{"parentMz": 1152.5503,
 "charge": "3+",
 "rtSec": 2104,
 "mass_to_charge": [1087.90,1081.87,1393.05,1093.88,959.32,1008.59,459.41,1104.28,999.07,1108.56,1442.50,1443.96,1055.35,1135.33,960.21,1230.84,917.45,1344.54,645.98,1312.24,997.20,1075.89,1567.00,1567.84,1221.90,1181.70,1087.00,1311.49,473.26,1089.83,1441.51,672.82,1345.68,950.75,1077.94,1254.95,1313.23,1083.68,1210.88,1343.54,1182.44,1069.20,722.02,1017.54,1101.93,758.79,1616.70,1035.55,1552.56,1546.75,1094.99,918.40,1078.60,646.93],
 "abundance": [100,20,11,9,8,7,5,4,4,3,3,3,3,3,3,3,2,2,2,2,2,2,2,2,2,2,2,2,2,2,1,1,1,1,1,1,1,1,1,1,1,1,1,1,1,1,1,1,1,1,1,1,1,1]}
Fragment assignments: 917.45 [y4] | 459.41 [y4++] | 645.98 [y7++] | 959.32 [y14-H3PO4++] | 999.07 [y14-H2O++] | 918.40 [y4 isotope]
Call: (tmt)-QK(tmt)S(ph)DAEEDGVTGS(ph)QDEEDSK(tmt)PK(tmt)
ID confidence: outside chance, 35%
Alternative assignments: (tmt)-QK(tmt)S(ph)DAEEDGVT(ph)GSQDEEDSK(tmt)PK(tmt) (outside chance, 30%); (tmt)-QK(tmt)SDAEEDGVT(ph)GS(ph)QDEEDSK(tmt)PK(tmt) (outside chance, 15%); (tmt)-QK(tmt)SDAEEDGVTGS(ph)QDEEDS(ph)K(tmt)PK(tmt) (outside chance, 5%)
The doubt is over which residue is modified.
From protein: Calnexin (Canx, P35564)
Residues: 551-572
Organism: Mus musculus
Neutral mass: 3454.629 Da

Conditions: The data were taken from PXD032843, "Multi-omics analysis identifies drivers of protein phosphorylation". Taxonomy: Mus musculus. The sample: strain: Collaborative Cross strains (mixed in multiplex); material: liver; treatment: fasted 6 hours; extract: Fe-NTA phosphopeptide enrichment; multiplexed samples: male and female mice of 58 Collaborative Cross strains plus pooled reference. The proteins were cleaved with trypsin. Fragmentation used: CID. Low-resolution MS/MS; allow 0.5 m/z on fragment masses.